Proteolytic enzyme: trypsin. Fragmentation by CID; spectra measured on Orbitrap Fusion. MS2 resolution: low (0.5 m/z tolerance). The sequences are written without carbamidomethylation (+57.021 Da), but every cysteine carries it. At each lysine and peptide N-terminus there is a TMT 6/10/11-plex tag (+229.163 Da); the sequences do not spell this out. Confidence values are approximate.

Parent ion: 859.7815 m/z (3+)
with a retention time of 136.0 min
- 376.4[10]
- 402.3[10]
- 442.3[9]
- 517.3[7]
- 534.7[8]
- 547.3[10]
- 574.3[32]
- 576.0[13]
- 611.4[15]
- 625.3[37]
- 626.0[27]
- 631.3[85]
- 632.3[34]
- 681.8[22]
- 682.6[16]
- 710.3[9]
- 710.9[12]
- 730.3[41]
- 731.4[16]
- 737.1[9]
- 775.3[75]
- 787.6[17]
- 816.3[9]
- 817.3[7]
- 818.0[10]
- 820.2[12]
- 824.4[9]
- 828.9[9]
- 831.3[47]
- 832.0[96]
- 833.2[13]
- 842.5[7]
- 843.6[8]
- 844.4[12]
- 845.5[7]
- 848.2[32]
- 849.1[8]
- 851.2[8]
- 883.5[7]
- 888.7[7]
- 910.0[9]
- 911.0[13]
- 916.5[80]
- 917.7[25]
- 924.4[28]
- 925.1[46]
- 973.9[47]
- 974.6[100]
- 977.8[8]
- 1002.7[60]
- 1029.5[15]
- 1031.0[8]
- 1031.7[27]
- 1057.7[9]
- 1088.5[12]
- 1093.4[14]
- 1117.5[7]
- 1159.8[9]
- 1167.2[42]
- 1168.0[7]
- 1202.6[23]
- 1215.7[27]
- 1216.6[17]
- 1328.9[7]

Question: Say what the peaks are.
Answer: y4 402.3, b5++ 442.3, y5 517.3, b7++ 547.3, y6 574.3, b8++ 576.0, b9++ 625.3, y7 631.3, y7 isotope 632.3, b10++ 681.8, b11++ 710.3, y8 730.3, y8 isotope 731.4, b12++ 775.3, b13++ 831.3, y17++ 848.2, b5 883.5, y9 916.5, y9 isotope 917.7, b14++ 924.4, b15++ 973.9, b16++ 1002.7, y10 1029.5, b17++ 1031.0, b18++ 1088.5, b7 1093.4, b19++ 1117.5, b21++ 1202.6, y12 1215.7, y12 isotope 1216.6, y13 1328.9

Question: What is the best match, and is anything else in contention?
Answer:
1. HMQPCPIGVLGELWVGGDGVAR (prob. 0.99)

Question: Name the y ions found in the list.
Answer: y4, y5, y6, y7, y8, y9, y10, y12, y13 and y17.